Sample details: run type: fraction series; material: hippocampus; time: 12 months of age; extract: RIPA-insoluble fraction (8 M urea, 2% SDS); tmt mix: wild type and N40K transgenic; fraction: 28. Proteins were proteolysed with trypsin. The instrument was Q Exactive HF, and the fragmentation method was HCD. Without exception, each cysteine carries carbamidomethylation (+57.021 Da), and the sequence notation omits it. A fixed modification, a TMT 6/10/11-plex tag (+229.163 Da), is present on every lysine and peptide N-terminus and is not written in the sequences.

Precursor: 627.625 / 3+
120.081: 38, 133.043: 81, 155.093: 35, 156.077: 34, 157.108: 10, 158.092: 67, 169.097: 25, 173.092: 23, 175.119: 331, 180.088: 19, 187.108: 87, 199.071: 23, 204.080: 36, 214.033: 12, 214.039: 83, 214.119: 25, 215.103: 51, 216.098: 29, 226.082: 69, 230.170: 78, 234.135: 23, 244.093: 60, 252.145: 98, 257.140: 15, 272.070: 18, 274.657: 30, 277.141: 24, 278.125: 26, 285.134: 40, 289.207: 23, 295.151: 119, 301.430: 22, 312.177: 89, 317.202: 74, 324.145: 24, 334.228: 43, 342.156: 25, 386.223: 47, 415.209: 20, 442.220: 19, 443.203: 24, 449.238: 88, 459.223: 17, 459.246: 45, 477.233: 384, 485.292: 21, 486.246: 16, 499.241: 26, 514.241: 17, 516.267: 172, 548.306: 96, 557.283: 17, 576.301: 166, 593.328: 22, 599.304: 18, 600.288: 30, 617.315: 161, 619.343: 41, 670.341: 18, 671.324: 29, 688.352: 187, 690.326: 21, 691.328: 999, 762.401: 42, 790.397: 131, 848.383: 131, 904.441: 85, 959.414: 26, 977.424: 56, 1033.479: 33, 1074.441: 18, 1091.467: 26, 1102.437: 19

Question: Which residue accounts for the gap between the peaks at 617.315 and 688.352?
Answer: The two peaks differ by 71.037; this matches alanine (A), residue mass 71.037.

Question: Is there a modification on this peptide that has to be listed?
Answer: No modification to report.

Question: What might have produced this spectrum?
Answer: SCVDVNECATGFHR
Match probability: 0.99
Alternatives: n/a

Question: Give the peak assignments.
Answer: 120.08 -> imm(F), 133.04 -> imm(C(cam)), 157.11 -> y1-H2O, 158.09 -> y1-NH3, 173.09 -> int. AT, 175.12 -> y1, 187.11 -> int. VD-CO, 214.12 -> int. VN, 215.10 -> int. VD, 216.10 -> int. NE-CO, 226.08 -> int. NE-H2O, 230.17 -> cleaved tag, 244.09 -> int. NE, 257.14 -> int. FH-CO, 285.13 -> int. FH, 289.21 -> a1, 295.15 -> y2-NH3, 312.18 -> y2, 317.20 -> b1, 342.16 -> int. GFH, 442.22 -> y3-NH3, 443.20 -> int. TGFH, 449.24 -> a2, 459.22 -> b2-H2O, 459.25 -> y3, 477.23 -> b2, 499.24 -> y4-NH3, 516.27 -> y4, 548.31 -> a3, 576.30 -> b3, 599.30 -> y5-H2O, 600.29 -> y5-NH3, 617.32 -> y5, 670.34 -> y6-H2O, 671.32 -> y6-NH3, 688.35 -> y6, 691.33 -> b4, 762.40 -> a5, 790.40 -> b5, 848.38 -> y7, 904.44 -> b6, 959.41 -> y8-H2O, 977.42 -> y8, 1033.48 -> b7, 1074.44 -> y9-NH3, 1091.47 -> y9

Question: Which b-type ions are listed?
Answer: b1, b2, b3, b4, b5, b6 and b7.